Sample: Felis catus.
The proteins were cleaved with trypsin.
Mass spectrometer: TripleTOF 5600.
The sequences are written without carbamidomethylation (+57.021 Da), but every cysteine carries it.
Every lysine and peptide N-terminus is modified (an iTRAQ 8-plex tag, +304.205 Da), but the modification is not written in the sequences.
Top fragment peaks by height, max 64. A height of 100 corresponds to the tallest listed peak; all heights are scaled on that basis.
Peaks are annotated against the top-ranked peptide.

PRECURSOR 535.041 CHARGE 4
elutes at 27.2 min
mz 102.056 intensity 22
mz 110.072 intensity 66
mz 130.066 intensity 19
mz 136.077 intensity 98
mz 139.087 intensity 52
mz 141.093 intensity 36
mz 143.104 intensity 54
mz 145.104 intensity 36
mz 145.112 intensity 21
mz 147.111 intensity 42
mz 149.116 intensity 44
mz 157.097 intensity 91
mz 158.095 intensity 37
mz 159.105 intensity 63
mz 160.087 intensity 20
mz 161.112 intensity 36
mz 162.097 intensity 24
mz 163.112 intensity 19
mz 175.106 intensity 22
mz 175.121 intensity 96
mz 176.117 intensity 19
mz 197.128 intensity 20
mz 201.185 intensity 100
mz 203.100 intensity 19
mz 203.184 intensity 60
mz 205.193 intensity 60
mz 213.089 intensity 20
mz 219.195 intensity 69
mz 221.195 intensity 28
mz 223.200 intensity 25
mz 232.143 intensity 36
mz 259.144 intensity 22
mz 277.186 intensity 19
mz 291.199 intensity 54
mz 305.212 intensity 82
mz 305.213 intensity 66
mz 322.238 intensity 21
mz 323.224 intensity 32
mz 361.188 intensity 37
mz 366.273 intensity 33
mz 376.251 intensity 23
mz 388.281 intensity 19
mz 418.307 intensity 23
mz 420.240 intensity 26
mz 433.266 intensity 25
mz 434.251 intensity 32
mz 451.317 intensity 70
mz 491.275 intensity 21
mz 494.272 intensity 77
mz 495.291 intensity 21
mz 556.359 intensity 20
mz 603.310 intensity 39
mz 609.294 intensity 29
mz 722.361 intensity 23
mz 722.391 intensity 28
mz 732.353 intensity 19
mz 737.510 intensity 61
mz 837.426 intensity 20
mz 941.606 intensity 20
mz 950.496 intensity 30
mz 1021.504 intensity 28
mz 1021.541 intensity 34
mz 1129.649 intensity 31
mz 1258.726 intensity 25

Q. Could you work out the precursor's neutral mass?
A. It comes to 2136.135 Da, via (m/z − 1.00728) × 4.

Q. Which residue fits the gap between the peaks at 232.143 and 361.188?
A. Here the gap is 129.045, a match for glutamate (E) with its residue mass of 129.043.

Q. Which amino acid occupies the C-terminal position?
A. R, arginine.

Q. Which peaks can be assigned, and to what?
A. 175.121 y1+ +R, 232.143 y2+ +G, 361.188 y3+ +E, 603.310 y5+ +EI, 732.353 y6+ +E, 737.510 b1+ +K, 1258.726 b5+, 158.095 y1-NH3+, 102.056 E immonium, 136.077 Y immonium, 305.213 cleaved tag

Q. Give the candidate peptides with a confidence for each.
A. KYQTEFEEIEGR (prob. 99%)